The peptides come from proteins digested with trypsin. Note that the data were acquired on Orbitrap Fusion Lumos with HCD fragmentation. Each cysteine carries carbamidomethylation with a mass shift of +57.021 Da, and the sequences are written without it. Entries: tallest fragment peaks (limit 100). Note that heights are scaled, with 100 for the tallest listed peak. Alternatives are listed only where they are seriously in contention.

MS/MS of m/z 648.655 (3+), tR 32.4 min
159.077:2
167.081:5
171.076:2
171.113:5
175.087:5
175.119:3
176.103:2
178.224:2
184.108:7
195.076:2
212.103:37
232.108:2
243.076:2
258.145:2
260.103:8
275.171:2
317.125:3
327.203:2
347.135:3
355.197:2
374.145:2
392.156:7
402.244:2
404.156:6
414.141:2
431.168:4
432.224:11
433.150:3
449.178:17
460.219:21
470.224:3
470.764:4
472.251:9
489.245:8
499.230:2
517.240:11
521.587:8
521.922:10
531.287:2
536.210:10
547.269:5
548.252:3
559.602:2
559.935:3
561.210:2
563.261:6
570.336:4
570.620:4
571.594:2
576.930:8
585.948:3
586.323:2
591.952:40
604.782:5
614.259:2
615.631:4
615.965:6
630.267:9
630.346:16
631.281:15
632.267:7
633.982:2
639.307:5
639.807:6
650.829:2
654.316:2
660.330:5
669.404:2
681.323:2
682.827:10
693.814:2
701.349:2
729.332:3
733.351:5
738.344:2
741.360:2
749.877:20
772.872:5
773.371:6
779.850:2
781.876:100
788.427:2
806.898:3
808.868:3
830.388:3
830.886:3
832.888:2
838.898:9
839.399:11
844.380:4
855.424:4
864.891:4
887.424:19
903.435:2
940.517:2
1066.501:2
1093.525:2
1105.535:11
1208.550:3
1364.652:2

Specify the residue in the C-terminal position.
It is arginine (R).

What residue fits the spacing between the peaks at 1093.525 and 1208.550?
That is a gap of 115.025, so it matches aspartate (D) (residue mass 115.027).

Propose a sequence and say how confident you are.
  VAPNPTGVDSAM(+15.99)KEEVQR, probability 0.99

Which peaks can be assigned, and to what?
171.113 [b2], 175.119 [y1], 258.145 [internal TGV], 355.197 [internal PTGV], 402.244 [y3], 470.224 [internal PTGVD], 531.287 [y4], 547.269 [y9^2], 559.602 [y15^3], 559.935 [y15^3 M+1], 591.952 [y16^3], 604.782 [y10^2], 615.631 [y17^3], 615.965 [y17^3 M+1], 650.829 [y12-64^2], 654.316 [y11^2], 660.330 [y5], 682.827 [y12^2], 701.349 [y13-64^2], 733.351 [y13^2], 749.877 [y14-64^2], 772.872 [y14-18^2], 773.371 [y14-18^2 M+1], 781.876 [y14^2], 788.427 [y6], 806.898 [y15-64^2], 830.388 [y15-17^2], 830.886 [y15-17^2 M+1], 838.898 [y15^2], 839.399 [y15^2 M+1], 855.424 [y16-64^2], 887.424 [y16^2], 1093.525 [y9], 1208.550 [y10], 1364.652 [y12]